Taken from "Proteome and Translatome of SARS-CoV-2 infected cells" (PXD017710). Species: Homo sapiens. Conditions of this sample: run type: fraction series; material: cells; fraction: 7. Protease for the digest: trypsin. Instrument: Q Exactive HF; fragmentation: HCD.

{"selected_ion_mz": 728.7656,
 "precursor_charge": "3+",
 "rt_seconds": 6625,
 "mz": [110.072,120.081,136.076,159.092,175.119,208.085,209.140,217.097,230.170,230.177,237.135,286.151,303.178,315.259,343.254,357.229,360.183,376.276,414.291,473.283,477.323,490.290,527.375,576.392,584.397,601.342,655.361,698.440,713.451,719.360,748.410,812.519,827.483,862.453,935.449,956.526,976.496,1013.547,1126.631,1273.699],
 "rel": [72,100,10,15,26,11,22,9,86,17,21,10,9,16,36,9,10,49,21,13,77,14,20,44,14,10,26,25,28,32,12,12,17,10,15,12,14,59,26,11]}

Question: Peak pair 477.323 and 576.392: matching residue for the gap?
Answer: Gap: 99.069 | Match: valine (V) | Residue mass: 99.068

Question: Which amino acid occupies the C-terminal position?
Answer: K (lysine).

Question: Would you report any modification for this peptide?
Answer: Yes - a TMT 6/10/11-plex tag on the N-terminus and a TMT 6/10/11-plex tag on K16.

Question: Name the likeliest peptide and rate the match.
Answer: (tmt)-IALGNEEGLFVVHVTK(tmt) (high)

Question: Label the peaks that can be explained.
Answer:
| m/z | ion |
|---|---|
| 376.276 | y1 |
| 477.323 | y2 |
| 576.392 | y3 |
| 713.451 | y4 |
| 357.229 | y4^2+ |
| 812.519 | y5 |
| 343.254 | b1 |
| 414.291 | b2 |
| 527.375 | b3 |
| 584.397 | b4 |
| 698.440 | b5 |
| 827.483 | b6 |
| 956.526 | b7 |
| 1013.547 | b8 |
| 1126.631 | b9 |
| 1273.699 | b10 |
| 315.259 | a1 |
| 209.140 | int(VH-28) |
| 237.135 | int(VH) |
| 110.072 | imm. H |
| 120.081 | imm. F |
| 230.170 | whole tag |

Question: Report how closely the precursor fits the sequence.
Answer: The expected m/z is 728.7646, making the error +1.4 ppm.

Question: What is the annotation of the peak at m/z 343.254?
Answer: You are looking at b1 at m/z 343.254, which corresponds to the first residue (I), charge 1+.

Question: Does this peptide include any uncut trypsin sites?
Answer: None were missed.